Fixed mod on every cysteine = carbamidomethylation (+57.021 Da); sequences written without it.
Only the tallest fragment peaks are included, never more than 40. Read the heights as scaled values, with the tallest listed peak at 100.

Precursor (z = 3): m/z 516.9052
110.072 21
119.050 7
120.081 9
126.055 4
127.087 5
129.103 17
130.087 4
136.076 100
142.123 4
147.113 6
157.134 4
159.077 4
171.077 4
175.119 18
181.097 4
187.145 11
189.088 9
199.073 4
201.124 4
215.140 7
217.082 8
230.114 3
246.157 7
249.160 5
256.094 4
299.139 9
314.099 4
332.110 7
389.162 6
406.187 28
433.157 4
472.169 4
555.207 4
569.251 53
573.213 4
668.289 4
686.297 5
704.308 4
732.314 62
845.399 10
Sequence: LTSEDSAIYYCAR (75%) / LTSEDSALYYCAR (25%)
Measured neutral mass: 1547.694 Da
Peak annotations under the best match:
- 136.08: immonium Y
- 159.08: int. SA
- 171.08: int. TS-H2O
- 175.12: y1
- 187.15: a2
- 189.09: int. TS
- 199.07: int. SE-H2O
- 215.14: b2
- 217.08: int. SE
- 246.16: y2
- 314.10: int. SED-H2O
- 332.11: int. SED
- 389.16: y3-NH3
- 406.19: y3
- 433.16: int. TSED
- 569.25: y4
- 686.30: b7-H2O
- 704.31: b7
- 732.31: y5
- 845.40: y6

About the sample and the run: The proteins were cleaved with trypsin. Run on Q Exactive HF, fragmented with HCD.